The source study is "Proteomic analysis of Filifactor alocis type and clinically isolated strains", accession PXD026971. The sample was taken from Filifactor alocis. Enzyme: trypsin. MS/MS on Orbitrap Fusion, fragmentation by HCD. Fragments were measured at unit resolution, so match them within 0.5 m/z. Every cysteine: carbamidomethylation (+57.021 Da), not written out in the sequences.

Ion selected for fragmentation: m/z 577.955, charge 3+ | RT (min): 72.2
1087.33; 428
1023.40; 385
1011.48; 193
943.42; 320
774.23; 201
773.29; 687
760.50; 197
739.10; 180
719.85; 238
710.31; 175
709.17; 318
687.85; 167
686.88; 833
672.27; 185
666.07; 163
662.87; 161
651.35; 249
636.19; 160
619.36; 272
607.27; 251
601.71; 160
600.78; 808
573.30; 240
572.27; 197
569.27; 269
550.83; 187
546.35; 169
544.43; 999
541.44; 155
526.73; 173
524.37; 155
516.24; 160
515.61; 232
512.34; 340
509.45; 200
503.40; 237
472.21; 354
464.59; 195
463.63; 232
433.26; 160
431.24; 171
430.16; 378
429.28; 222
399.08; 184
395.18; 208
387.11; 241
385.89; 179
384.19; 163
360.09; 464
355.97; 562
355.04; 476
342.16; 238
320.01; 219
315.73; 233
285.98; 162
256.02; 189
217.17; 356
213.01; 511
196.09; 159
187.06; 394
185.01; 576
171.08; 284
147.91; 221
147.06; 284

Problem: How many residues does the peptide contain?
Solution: Residue count: 16.

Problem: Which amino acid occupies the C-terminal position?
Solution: Arginine [R].

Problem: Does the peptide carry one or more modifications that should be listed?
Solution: Modified: yes (oxidation on M15).

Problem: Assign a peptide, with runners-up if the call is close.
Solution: DPFATIGSGISLNHM(ox)R
Assignment confidence: 99%

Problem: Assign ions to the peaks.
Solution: {"573.30": "y4", "773.29": "y6", "943.42": "y8", "472.21": "y8²⁺", "515.61": "y9²⁺", "1087.33": "y10", "544.43": "y10²⁺", "600.78": "y11²⁺", "651.35": "y12²⁺", "686.88": "y13²⁺", "760.50": "y14²⁺", "213.01": "b2", "360.09": "b3", "395.18": "b8²⁺", "342.16": "b3-H2O", "185.01": "a2", "774.23": "y6 M+1"}

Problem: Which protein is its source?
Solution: Arginine deiminase (arcA, D6GTZ4), residues 164 to 179.